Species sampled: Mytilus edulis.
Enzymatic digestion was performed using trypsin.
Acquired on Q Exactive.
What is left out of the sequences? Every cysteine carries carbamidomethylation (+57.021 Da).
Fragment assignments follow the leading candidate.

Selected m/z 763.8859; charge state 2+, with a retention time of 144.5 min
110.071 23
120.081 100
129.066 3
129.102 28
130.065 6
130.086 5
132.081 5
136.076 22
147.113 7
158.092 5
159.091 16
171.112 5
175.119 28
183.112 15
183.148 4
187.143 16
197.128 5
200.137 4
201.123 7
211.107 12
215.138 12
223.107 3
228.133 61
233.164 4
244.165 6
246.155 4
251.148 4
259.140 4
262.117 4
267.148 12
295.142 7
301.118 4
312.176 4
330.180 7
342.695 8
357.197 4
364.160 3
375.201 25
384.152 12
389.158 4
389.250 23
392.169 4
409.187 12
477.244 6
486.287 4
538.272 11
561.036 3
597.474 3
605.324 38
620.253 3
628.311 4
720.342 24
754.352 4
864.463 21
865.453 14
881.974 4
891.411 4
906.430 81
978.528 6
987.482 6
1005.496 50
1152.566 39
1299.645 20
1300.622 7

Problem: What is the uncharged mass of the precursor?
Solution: It is 1525.757 Da, since (m/z − 1.00728) × 2 gives that value.

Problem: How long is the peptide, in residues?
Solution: It has 12 residues.

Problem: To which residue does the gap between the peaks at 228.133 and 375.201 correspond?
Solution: Gap: 147.068 | Match: phenylalanine (F) | Residue mass: 147.068

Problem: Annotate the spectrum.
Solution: [(175.119, "y1+"), (389.250, "y3+"), (605.324, "y5+"), (720.342, "y6+"), (906.430, "y7+"), (1005.496, "y8+"), (1152.566, "y9+"), (1299.645, "y10+"), (228.133, "b2+"), (375.201, "b3+"), (158.092, "y1-NH3+"), (259.140, "y2-NH3+"), (987.482, "y8-H2O+"), (211.107, "b2-NH3+"), (200.137, "a2+"), (187.143, "internal-IT-CO"), (197.128, "internal-IT-H2O"), (215.138, "internal-IT"), (262.117, "internal-NF"), (267.148, "internal-FF-CO"), (295.142, "internal-FF"), (409.187, "internal-NFF"), (120.081, "imm. F"), (159.091, "imm. W")]

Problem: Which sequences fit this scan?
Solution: LNFFVWDTDITR (0.99)

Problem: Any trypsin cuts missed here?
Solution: There are none.

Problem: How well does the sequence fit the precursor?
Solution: Compared with the calculated m/z (763.8855), the error amounts to +0.5 ppm.

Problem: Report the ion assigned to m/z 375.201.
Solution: The ion b3+ accounts for m/z 375.201: the first 3 residues (LNF), charge 1+.